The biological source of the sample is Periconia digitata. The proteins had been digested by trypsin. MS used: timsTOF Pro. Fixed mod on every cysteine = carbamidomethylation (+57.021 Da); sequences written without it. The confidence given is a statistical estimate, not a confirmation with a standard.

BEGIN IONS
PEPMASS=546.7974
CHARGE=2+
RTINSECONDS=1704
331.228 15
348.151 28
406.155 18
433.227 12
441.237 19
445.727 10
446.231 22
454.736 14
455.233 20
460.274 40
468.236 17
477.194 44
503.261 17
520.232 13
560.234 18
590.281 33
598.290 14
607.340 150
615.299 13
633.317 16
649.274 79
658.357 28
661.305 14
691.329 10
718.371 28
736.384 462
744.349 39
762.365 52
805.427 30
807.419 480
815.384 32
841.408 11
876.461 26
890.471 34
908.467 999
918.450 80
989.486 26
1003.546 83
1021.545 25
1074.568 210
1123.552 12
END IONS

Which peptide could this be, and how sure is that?
1. ALTAEFEALK (0.99)

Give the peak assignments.
y3 +ALK 331.228
y4 +E 460.274
y5 +F 607.340
y6 +E 736.384
y7 +A 807.419
y8 +T 908.467
y8++ 454.736
y9 +L 1021.545
b6 633.317
b7 +E 762.365
y6-H2O 718.371
y8-H2O++ 445.727
y9-H2O 1003.546
b5-H2O 468.236
b6-H2O 615.299
b7-H2O 744.349
b8-H2O 815.384
int. AEF 348.151
int. EFE 406.155
int. AEFE 477.194

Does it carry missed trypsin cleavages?
No.

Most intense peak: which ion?
What appears at m/z 908.467 is y8, namely the last 8 residues (TAEFEALK), charge 1+.

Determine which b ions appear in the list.
b6 and b7.